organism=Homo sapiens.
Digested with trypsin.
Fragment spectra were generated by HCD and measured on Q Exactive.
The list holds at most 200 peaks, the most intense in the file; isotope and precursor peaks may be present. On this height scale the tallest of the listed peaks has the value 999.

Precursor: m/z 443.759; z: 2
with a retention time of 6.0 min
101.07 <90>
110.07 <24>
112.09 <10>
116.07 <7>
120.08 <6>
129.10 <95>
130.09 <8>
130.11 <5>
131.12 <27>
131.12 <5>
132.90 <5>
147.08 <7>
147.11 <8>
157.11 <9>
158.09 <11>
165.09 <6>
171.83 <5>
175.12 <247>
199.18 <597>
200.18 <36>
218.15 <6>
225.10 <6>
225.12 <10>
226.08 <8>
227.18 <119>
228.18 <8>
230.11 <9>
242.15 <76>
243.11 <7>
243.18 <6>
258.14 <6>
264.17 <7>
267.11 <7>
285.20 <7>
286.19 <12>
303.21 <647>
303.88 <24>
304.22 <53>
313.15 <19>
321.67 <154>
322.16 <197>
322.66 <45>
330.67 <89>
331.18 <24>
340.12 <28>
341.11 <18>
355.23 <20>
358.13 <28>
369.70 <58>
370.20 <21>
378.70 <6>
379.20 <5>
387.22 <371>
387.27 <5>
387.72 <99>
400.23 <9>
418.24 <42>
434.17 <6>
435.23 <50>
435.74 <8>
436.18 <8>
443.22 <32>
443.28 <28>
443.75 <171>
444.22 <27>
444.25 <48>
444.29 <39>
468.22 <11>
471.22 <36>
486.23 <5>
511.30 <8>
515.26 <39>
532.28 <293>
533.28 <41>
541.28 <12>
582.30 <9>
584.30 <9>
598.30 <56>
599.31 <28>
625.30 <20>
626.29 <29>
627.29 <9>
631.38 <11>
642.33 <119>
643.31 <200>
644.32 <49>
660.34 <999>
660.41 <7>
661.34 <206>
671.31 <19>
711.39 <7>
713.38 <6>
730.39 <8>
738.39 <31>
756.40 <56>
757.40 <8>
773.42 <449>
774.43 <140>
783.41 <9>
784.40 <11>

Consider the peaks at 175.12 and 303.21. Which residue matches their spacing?
They sit 128.09 apart, and that matches lysine (K) (residue mass 128.09).

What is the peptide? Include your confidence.
ILQNDKR
Est. probability: 0.99

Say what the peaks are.
101.07 immonium Q
112.09 immonium R-NH3
157.11 y1-H2O
158.09 y1-NH3
175.12 y1
199.18 a2
200.18 a2 isotope
227.18 b2
228.18 b2 isotope
242.15 internal LQ
243.11 internal QN
285.20 y2-H2O
286.19 y2-NH3
303.21 y2
304.22 y2 isotope
321.67 y5-H2O++
322.16 y5-NH3++
322.66 y5-NH3++ isotope
330.67 y5++
331.18 y5++ isotope
355.23 b3
358.13 internal QND
378.70 y6-NH3++
379.20 y6-NH3++ isotope
387.22 y6++
387.72 y6++ isotope
400.23 y3-H2O
418.24 y3
471.22 internal LQND
486.23 internal QNDK
515.26 y4-NH3
532.28 y4
533.28 y4 isotope
584.30 b5
642.33 y5-H2O
643.31 y5-NH3
644.32 y5-NH3 isotope
660.34 y5
661.34 y5 isotope
756.40 y6-NH3
757.40 y6-NH3 isotope
773.42 y6
774.43 y6 isotope